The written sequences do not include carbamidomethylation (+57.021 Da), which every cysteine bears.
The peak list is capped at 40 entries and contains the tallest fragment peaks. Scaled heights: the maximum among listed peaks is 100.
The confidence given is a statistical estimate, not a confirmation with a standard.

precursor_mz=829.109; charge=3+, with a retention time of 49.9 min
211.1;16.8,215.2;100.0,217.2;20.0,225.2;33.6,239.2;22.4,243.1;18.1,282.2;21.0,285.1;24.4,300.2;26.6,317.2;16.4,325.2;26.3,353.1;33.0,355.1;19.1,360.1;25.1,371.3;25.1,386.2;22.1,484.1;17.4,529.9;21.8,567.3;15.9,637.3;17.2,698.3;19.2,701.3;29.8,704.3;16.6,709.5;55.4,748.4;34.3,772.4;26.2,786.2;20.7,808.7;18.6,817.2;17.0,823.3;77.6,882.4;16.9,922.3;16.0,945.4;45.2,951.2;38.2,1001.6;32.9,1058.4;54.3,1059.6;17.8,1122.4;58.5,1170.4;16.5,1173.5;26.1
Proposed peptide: ELGALTHFAKPFDIDEIRDAVK (prob. 99%)
Elemental formula: C113H177N29O34
Calculated monoisotopic mass: 2484.3013 Da
Cleavages seen: 13 of 21
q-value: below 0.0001
Protein: Sporulation initiation phosphotransferase F (spo0F, P06628)
Species: Bacillus subtilis
Order not fixed by the main ion series: G3-A4, A9-K10, P11-F12, D15-E16, I17-D19, A20-K22
Ions assigned: 215.2 (a2), 225.2 (b2-H2O), 243.1 (b2), 282.2 (b3-H2O), 300.2 (b3 or y3-NH3), 317.2 (y3), 353.1 (b4-H2O), 371.3 (b4), 484.1 (b5), 529.9 (y9++), 567.3 (b6-H2O), 701.3 (y6), 704.3 (b7-H2O), 709.5 (y12++), 748.4 (y20+++), 786.2 (y21+++), 808.7 (y14++), 823.3 (parent-H2O+++), 882.4 (y15++), 945.4 (y8), 951.2 (y16++), 1001.6 (y17++), 1058.4 (y9), 1122.4 (y20++), 1170.4 (b21++ or y21-NH3++), 1173.5 (y10)

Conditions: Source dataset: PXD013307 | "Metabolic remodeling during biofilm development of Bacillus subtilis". Sample species: Bacillus subtilis subsp. subtilis NCIB 3610 = ATCC 6051 = DSM 10. Recorded for this sample: strain: NCIB 3610; material: pellicle biofilm cells; time: 28 h. Proteolysis was carried out with trypsin. The technique used to fragment the peptides was HCD. Fragment masses are of low resolution, good to about 0.5 m/z.